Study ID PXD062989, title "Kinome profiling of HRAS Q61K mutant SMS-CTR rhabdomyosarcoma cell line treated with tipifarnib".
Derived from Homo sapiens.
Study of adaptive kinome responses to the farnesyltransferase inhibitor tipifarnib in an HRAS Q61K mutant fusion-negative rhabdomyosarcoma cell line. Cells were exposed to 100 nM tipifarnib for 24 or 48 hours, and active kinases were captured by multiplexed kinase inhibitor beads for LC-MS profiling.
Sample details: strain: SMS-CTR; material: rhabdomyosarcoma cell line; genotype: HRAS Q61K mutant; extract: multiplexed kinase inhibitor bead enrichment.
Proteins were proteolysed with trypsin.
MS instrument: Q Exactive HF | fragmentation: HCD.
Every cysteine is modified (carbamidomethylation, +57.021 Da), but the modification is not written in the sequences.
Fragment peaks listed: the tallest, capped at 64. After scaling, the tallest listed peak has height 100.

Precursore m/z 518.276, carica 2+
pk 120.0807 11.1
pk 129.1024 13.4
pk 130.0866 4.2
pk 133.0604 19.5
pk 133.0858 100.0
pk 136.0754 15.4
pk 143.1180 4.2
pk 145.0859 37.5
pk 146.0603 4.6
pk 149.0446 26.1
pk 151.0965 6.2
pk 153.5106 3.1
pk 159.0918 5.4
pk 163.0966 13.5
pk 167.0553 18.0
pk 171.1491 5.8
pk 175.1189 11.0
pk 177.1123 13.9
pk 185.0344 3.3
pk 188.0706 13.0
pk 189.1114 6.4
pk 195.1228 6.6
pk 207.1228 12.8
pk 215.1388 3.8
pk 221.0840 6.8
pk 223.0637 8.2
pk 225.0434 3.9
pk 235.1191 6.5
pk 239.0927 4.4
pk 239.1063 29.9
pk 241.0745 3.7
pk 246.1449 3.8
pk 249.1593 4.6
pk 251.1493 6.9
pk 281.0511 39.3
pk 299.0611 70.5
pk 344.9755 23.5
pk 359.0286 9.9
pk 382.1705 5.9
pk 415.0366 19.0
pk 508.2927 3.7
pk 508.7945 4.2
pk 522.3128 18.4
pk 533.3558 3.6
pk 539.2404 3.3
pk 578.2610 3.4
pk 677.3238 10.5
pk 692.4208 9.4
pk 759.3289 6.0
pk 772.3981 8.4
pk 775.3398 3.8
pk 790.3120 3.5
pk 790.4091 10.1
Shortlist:
#1 HPEVDVLIN, probability 70%
#2 none of these, probability 30%
Ions assigned: 133.0604 is y1, 207.1228 is a2, 235.1191 is b2, 246.1449 is y2, 578.2610 is b5, 677.3238 is b6, 772.3981 is b7-H2O, 790.4091 is b7